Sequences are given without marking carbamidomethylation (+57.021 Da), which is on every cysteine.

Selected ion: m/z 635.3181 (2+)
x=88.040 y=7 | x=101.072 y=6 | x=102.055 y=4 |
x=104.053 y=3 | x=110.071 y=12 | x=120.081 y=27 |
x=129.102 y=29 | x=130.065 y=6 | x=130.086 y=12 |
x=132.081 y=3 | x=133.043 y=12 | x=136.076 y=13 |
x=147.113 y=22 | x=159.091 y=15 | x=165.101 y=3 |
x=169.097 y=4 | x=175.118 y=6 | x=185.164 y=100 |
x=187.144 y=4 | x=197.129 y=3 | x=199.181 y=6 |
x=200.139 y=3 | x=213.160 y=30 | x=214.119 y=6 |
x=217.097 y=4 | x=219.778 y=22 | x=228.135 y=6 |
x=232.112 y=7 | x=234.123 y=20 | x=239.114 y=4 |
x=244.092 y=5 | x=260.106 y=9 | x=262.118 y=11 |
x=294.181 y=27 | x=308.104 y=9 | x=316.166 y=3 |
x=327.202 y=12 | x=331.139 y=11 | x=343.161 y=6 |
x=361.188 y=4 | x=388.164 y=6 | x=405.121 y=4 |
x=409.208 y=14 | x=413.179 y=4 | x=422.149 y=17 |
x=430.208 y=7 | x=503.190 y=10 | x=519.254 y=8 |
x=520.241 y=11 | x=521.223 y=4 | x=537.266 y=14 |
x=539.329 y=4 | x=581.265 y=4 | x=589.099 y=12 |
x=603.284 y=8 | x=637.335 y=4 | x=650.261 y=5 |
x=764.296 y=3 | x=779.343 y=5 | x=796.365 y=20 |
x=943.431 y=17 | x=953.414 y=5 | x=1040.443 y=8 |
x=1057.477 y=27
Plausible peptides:
1. LVNFCVQDFK (0.99)
Modifications: only the fixed ones; Precursor mass error: -0.5 ppm; Explained intensity: 73%; Backbone bonds with an ion: 7 of 9; Source protein: Heat shock 70 kDa protein (PF3D7_0831700, K7NTP5); Protein positions: 267-276; Protein's organism: Plasmodium falciparum; Neutral mass: 1268.622 Da; Order taken from the database: L1-V2, C5-V6
Ions assigned: imm(D) at 88.04; imm(Q) at 101.07; imm(F) at 120.08; y_1-H2O at 129.10; y_1-NH3 at 130.09; imm(C(cam)) at 133.04; y_1 at 147.11; a_2 at 185.16; int(VQ-CO) at 200.14; b_2 at 213.16; int(VN) at 214.12; int(VQ) at 228.14; int(CV-CO) at 232.11; int(NF-CO) at 234.12; int(QD) at 244.09; int(CV) at 260.11; int(NF) at 262.12; y_2 at 294.18; int(FC) at 308.10; b_3 at 327.20; int(VQD) at 343.16; int(VNF) at 361.19; int(CVQ) at 388.16; y_3 at 409.21; int(NFC) at 422.15; int(CVQD) at 503.19; y_4-H2O at 519.25; y_4-NH3 at 520.24; y_4 at 537.27; y_6-NH3 at 779.34; y_6 at 796.37; y_7 at 943.43; y_8-NH3 at 1040.44; y_8 at 1057.48

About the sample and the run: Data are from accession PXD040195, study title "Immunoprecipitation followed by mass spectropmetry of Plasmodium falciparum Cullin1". The sample is from Plasmodium falciparum 3D7. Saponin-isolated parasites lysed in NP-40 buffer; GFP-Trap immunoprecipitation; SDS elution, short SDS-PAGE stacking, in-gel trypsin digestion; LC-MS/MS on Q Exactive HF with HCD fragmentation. Sample conditions: material: parasite lysate (asexual erythrocytic stages); genotype: GFP-expressing control; treatment: GFP-Trap immunoprecipitation; time: asynchronous culture; medium: RPMI 1640-albumax with human erythrocytes; extract: GFP-Trap eluate, in-gel tryptic digest. Proteins were digested with trypsin. Fragmentation was carried out by HCD, with Q Exactive HF as the instrument.